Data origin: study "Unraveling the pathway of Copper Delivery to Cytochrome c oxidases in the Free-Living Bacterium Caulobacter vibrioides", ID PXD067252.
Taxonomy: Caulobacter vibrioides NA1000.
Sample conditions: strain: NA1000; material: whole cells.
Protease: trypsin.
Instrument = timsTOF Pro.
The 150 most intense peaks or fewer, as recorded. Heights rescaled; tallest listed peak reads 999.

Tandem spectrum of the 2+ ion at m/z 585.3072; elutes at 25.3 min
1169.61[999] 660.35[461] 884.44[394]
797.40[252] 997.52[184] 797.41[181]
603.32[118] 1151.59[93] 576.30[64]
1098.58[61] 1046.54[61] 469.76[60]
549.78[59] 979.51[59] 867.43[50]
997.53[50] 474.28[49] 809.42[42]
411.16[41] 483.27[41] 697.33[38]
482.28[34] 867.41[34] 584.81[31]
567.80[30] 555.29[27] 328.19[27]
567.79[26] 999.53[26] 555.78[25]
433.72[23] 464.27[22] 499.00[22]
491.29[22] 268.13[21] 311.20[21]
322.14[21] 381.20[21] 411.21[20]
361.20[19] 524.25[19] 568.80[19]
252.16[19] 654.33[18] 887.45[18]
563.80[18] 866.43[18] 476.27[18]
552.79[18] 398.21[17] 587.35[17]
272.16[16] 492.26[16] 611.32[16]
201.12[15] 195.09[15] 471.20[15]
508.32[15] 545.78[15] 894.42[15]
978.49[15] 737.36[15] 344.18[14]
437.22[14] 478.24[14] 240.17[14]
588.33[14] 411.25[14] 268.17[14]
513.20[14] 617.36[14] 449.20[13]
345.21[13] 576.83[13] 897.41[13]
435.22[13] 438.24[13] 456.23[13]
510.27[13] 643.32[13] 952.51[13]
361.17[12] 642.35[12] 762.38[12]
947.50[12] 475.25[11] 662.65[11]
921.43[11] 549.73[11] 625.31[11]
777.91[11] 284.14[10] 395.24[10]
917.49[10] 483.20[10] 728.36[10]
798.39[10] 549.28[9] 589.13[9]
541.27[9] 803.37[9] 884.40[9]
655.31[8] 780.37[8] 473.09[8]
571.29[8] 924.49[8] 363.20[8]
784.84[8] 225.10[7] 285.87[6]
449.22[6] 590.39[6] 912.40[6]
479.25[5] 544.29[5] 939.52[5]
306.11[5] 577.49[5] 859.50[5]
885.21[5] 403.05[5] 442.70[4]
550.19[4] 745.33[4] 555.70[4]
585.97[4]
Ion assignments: [(361.20, "y2"), (474.28, "y3"), (603.32, "y4"), (660.35, "y5"), (797.40, "y6"), (884.44, "y7"), (997.52, "y8"), (1098.58, "y9"), (549.78, "y9^2+"), (510.27, "b5"), (809.42, "b8"), (344.18, "y2-NH3"), (643.32, "y5-NH3"), (780.37, "y6-NH3"), (866.43, "y7-H2O"), (867.41, "y7-NH3"), (433.72, "y7-H2O^2+"), (979.51, "y8-H2O"), (541.27, "y9-NH3^2+"), (268.17, "b3-H2O"), (492.26, "b5-H2O"), (549.28, "b6-H2O"), (482.28, "a5"), (576.30, "precursor-H2O^2+"), (1169.61, "precursor"), (195.09, "HG internal"), (225.10, "SH internal"), (411.16, "SHGE internal")]
Likeliest peptide: ATLSHGEIWR
Confidence: secure
Runners-up: n/a
Modifications: none
Molecular formula: C52H80N16O15
Calculated monoisotopic mass: 1168.5989 Da
Precursor error: +0.8 ppm
Measured neutral mass: 1168.600 Da